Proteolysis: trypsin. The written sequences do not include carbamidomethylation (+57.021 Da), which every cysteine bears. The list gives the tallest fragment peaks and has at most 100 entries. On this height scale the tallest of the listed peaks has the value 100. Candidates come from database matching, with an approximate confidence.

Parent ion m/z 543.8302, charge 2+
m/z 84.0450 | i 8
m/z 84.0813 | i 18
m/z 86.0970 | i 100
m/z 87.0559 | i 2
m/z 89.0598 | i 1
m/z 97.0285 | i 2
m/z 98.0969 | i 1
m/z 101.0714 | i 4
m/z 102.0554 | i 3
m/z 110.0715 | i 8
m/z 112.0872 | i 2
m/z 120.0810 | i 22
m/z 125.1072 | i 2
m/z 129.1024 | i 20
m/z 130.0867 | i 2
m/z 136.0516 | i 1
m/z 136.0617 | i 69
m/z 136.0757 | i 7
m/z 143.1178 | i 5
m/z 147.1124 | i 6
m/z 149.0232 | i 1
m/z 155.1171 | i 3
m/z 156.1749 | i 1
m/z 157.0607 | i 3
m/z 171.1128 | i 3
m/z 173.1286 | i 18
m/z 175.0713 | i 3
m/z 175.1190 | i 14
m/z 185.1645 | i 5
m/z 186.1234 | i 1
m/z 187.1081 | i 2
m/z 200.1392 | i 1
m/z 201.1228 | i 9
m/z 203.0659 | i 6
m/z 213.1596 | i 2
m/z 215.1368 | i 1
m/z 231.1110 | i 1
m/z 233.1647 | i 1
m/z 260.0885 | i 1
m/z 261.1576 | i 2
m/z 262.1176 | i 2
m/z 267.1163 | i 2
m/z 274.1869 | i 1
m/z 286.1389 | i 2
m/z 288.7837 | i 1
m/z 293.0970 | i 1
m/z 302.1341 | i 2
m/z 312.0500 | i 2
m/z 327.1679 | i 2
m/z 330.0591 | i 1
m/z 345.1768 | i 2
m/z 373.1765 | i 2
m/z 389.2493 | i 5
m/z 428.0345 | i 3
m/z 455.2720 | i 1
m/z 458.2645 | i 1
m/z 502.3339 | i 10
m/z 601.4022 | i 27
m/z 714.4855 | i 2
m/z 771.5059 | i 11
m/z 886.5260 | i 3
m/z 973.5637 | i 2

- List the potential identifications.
  1. LSDGIVLTLR | confident

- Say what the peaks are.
  - L/I immonium, 86.0970
- R-17 immonium, 112.0872
- GI-28 internal, 143.1178
- GI internal, 171.1128
- a2, 173.1286
- SD-28 internal, 175.0713
- y1, 175.1190
- IV-28 internal, 185.1645
- b2, 201.1228
- SD internal, 203.0659
- IV internal, 213.1596
- LT internal, 215.1368
- SDG internal, 260.0885
- DGI internal, 286.1389
- y3, 389.2493
- y4, 502.3339
- y5, 601.4022
- y6, 714.4855
- y7, 771.5059
- y8, 886.5260
- y9, 973.5637